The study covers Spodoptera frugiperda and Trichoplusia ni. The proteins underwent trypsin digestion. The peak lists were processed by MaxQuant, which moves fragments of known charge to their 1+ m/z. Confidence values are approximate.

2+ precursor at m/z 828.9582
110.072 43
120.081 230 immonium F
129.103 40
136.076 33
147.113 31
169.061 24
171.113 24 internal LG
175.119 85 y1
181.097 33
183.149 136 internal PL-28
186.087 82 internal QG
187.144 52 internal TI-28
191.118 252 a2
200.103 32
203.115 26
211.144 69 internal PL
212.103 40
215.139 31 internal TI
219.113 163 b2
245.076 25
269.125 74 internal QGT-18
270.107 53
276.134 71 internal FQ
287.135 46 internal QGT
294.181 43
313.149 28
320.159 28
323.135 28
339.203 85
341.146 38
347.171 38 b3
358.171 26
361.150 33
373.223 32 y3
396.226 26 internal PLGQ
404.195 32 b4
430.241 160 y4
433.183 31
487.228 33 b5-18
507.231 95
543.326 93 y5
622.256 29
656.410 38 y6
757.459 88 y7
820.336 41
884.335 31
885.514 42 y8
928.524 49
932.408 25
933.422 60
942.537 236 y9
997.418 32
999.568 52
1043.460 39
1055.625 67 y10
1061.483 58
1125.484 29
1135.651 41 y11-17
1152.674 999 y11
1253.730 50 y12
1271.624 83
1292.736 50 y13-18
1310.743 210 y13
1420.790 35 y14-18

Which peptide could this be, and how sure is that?
AFQGTPLGQTILGPTR - secure

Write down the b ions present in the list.
b2, b3 and b4.

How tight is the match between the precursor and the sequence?
+1.4 ppm, based on a calculated m/z of 828.9570.